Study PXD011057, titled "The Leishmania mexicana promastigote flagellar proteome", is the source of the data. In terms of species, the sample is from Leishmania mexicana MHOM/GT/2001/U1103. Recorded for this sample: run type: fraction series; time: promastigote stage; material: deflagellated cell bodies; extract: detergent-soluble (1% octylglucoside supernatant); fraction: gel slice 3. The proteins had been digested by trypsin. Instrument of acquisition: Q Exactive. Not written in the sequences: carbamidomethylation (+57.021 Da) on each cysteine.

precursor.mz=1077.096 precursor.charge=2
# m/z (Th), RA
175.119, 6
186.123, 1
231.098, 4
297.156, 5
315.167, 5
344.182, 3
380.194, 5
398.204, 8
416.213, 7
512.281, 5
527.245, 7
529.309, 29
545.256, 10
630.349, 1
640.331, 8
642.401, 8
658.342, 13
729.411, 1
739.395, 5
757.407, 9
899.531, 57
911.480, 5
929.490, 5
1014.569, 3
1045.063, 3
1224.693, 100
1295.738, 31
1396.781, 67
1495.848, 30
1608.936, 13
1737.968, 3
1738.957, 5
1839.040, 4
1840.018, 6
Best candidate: EGKTELVTAPLDGTVLPGVTR (99%)
Modified residues: none
Formula: C94H161N25O32
Theoretical neutral mass: 2152.1739 Da
Explained intensity: 97%
Cleavages seen: 12 of 20
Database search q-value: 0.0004
Neutral mass: 2152.177 Da
What each peak is: 175.119 -> y1, 186.123 -> GK internal, 231.098 -> TE internal, 297.156 -> b3-18, 315.167 -> b3, 344.182 -> TEL internal, 398.204 -> b4-18, 416.213 -> b4, 512.281 -> y5-17, 527.245 -> b5-18, 529.309 -> y5, 545.256 -> b5, 630.349 -> a6, 640.331 -> b6-18, 642.401 -> y6, 658.342 -> b6, 729.411 -> a7, 739.395 -> b7-18, 757.407 -> b7, 899.531 -> y9, 911.480 -> b9-18, 929.490 -> b9, 1014.569 -> y10, 1224.693 -> y12, 1295.738 -> y13, 1396.781 -> y14, 1495.848 -> y15, 1608.936 -> y16, 1737.968 -> y17, 1738.957 -> y17 M+1, 1839.040 -> y18